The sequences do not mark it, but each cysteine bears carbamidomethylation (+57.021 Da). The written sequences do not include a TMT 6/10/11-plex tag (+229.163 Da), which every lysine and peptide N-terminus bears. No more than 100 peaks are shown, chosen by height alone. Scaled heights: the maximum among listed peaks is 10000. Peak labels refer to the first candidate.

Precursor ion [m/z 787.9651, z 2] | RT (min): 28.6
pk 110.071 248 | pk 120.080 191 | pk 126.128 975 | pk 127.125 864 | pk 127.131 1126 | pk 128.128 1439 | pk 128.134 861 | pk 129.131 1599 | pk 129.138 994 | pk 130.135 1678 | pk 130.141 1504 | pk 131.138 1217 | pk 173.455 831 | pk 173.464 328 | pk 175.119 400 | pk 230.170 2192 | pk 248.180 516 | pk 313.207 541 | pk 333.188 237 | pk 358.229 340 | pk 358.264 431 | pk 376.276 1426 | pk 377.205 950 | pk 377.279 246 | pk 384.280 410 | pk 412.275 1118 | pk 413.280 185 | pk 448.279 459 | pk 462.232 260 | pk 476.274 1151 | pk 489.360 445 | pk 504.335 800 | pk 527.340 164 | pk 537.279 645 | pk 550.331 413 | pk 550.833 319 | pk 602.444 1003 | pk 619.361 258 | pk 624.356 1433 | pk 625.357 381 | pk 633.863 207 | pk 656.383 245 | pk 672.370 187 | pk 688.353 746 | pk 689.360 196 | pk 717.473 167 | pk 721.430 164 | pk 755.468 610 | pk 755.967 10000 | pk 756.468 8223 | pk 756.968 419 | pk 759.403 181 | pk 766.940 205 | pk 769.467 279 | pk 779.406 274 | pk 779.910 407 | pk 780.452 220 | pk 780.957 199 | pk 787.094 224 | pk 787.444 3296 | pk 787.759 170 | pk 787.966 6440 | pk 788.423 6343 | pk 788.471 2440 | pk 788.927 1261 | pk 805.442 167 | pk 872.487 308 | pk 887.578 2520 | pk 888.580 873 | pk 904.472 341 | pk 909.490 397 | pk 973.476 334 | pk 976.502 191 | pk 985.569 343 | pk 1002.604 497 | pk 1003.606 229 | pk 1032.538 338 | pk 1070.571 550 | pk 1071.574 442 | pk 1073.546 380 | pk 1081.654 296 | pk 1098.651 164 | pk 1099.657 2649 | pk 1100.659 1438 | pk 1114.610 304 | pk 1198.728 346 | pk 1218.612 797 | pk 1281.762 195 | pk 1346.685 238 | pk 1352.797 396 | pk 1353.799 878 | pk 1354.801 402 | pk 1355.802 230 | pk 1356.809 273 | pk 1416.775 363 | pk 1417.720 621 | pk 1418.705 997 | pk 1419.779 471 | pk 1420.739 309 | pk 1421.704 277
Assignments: {"376.276": "y1", "489.360": "y2", "602.444": "y3", "717.473": "y4", "887.578": "y6", "1002.604": "y7", "1099.657": "y8", "550.331": "y8^2+", "1198.728": "y9", "377.205": "b1", "476.274": "b2", "688.353": "b4", "358.264": "y1-18", "985.569": "y7-17", "1081.654": "y8-18", "412.275": "b2-64", "624.356": "b4-64", "909.490": "b7-64", "448.279": "a2", "755.967": "precursor-64^2+", "787.966": "precursor^2+", "230.170": "intact tag", "126.128": "tag reporter", "127.125": "tag reporter", "127.131": "tag reporter", "128.128": "tag reporter", "128.134": "tag reporter", "129.131": "tag reporter", "129.138": "tag reporter", "130.135": "tag reporter", "130.141": "tag reporter", "131.138": "tag reporter", "377.279": "y1 isotope", "413.280": "b2-64 isotope", "550.833": "y8^2+ isotope", "625.357": "b4-64 isotope", "689.360": "b4 isotope", "756.468": "precursor-64^2+ isotope", "756.968": "precursor-64^2+ 2nd isotope", "788.471": "precursor^2+ isotope", "888.580": "y6 isotope", "1003.606": "y7 isotope", "1100.659": "y8 isotope"}
Suggested sequence: M[Oxidation]VPN[Deamidated]GLDILK [confident]
PTMs: oxidation on M1 and deamidation on N4 | Theoretical neutral mass: 1573.9155 Da | Share of listed intensity explained: 67% | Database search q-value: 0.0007 | Source protein: Glycogen debranching enzyme (AGL, P35573) | Location: 1167-1176 | Precursor neutral mass: 1573.916 Da | Stretches of unproven order: G5-L6

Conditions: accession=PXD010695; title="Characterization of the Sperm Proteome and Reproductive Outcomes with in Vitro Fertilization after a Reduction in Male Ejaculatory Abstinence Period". In terms of species, the sample is from Homo sapiens. Experimental condition: material: sperm from semen; clinical group: normal. Enzymatic digestion was performed using trypsin. Spectra were acquired by HCD fragmentation; the instrument was Orbitrap Fusion.